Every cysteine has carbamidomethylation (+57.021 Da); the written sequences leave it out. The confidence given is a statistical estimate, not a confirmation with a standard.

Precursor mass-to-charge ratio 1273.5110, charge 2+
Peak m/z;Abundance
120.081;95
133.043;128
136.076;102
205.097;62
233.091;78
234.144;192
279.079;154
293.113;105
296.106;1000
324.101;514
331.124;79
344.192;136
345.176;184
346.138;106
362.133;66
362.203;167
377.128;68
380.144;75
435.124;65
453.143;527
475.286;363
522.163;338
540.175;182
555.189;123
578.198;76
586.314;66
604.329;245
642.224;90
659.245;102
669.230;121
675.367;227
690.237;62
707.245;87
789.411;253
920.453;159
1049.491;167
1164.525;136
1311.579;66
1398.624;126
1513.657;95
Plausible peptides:
#1 CYESFMSGADSFDEMNAELQSK (99%)
Elemental formula: C106H156N26O41S3; Monoisotopic mass: 2545.0083 Da; Precursor error: -0.4 ppm; Matched intensity: 85%; Bond coverage: 15 of 21; Order taken from the database: C1-Y2, F5-A9, S21-K22
Fragment assignments: immonium F at 120.08 | a1 at 133.04 | immonium Y at 136.08 | y2 at 234.14 | int(YE) at 293.11 | a2 at 296.11 | b2 at 324.10 | int(SGAD) at 331.12 | y3-18 at 344.19 | y3-17 at 345.18 | int(YES-18) at 362.13 | y3 at 362.20 | int(YES) at 380.14 | b3 at 453.14 | y4 at 475.29 | b4-18 at 522.16 | b4 at 540.18 | y5-18 at 586.31 | y5 at 604.33 | b5-18 at 669.23 | y6 at 675.37 | y7 at 789.41 | y8 at 920.45 | y9 at 1049.49 | y10 at 1164.53 | y11 at 1311.58 | y12 at 1398.62 | y13 at 1513.66

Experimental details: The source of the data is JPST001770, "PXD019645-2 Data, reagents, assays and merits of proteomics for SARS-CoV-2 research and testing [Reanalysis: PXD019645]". Proteolysis was carried out with trypsin. MS used: Orbitrap Fusion Lumos.